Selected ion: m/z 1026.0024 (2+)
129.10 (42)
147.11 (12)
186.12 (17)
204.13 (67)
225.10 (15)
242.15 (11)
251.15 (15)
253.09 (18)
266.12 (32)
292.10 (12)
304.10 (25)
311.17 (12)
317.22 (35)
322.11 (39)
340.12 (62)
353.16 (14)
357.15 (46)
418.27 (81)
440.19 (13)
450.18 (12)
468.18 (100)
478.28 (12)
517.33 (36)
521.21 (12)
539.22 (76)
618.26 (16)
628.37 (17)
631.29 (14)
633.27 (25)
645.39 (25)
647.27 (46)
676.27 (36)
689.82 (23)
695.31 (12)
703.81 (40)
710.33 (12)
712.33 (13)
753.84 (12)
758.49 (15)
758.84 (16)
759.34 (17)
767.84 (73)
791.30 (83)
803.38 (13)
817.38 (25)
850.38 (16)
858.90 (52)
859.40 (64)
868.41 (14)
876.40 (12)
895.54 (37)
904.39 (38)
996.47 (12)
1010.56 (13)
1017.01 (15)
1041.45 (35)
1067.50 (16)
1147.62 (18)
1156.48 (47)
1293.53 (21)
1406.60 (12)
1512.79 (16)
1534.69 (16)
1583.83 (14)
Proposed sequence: DSHQAHDIHDHLQVTLGK (prob. 99%)
Calculated mass: 2049.9980 Da
Cleavages seen: 14 of 17
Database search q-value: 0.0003
Fragment annotation: y1-H2O 129.10; y1 147.11; y2-H2O 186.12; y2 204.13; internal SH 225.10; internal LQ 242.15; internal IH 251.15; internal HD 253.09; internal HQ 266.12; y3 317.22; b3-H2O 322.11; b3 340.12; internal SHQ 353.16; y4 418.27; a4 440.19; b4-H2O 450.18; b4 468.18; internal HLQV 478.28; y5 517.33; b5-H2O 521.21; b5 539.22; y6-NH3 628.37; y6 645.39; b11²⁺ 647.27; b12²⁺ 703.81; b13-H2O²⁺ 758.84; b13-NH3²⁺ 759.34; b13²⁺ 767.84; b7 791.30; b14²⁺ 817.38; b15-H2O²⁺ 858.90; b15-H2O²⁺ 13C 859.40; a8 876.40; y8 895.54; b8 904.39; y9 1010.56; p-H2O²⁺ 1017.01; b9 1041.45; y10 1147.62; b10 1156.48; b11 1293.53; y13 1512.79; b13 1534.69; y14 1583.83

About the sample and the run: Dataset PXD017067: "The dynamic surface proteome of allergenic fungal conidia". Experimental condition: organism: Alternaria alternata; material: resting conidia. Cleavage enzyme: trypsin. The measurements were made on Q Exactive.